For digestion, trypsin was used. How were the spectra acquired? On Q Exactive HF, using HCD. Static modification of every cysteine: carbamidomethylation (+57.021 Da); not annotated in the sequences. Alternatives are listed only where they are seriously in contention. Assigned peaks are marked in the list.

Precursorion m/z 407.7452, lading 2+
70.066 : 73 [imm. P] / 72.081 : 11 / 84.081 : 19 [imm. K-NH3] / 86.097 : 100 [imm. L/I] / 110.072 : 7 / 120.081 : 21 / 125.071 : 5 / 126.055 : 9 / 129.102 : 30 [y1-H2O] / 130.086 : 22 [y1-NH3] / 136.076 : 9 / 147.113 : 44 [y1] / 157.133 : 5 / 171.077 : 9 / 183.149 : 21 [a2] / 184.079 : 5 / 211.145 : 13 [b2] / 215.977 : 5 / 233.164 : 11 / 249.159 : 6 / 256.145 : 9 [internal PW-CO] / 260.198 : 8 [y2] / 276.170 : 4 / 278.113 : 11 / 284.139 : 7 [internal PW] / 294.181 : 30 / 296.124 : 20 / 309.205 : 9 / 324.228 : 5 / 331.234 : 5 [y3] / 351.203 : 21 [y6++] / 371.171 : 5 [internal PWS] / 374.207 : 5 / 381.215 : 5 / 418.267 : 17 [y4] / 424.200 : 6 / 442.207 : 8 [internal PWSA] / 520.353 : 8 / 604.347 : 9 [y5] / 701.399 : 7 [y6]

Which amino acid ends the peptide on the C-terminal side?
Lysine, symbol K.

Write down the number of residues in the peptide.
7 residues long.

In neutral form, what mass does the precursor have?
813.476 Da, calculated as (m/z − 1.00728) × 2.

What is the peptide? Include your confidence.
IPWSALK (0.99)

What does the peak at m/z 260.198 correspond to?
The identity of the m/z 260.198 peak is y2: the last 2 residues (LK), charge 1+.

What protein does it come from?
Cytoplasmic dynein 1 heavy chain 1 (DYNC1H1, Q14204), residues 4238 to 4244.